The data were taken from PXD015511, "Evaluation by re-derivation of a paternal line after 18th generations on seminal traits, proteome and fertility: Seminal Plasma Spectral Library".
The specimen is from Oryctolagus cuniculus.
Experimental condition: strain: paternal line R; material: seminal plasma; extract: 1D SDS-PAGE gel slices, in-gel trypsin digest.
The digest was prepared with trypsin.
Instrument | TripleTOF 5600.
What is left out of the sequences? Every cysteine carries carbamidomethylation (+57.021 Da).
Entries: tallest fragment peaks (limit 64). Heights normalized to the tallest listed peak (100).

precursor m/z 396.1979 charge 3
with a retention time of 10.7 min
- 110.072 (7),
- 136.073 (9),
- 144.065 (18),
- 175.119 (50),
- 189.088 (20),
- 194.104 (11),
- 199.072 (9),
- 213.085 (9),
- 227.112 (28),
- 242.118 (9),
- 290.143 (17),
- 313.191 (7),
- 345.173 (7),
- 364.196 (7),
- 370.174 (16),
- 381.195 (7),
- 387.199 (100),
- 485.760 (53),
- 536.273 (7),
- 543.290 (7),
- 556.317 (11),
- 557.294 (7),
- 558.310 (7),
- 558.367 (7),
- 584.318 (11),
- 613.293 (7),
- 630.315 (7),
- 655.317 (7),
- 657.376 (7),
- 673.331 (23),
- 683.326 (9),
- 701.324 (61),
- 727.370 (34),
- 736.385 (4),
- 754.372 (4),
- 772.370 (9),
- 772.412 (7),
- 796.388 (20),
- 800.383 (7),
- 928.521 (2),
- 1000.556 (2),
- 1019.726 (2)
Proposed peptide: DTSRPSGVPDR
ID confidence: 0.99
Modified residues: none
Formula: C47H79N17O19
Order taken from the database: S3-R4
Peaks accounted for:
y1: 175.119
a2: 189.088
y3^2+: 194.104
b2-18: 199.072
y2: 290.143
y7^2+: 364.196
y3-17: 370.174
y3: 387.199
y9^2+: 485.760
y10^2+: 536.273
y5: 543.290
y6-17: 613.293
y6: 630.315
a7: 673.331
b7: 701.324
y7: 727.370
b8: 800.383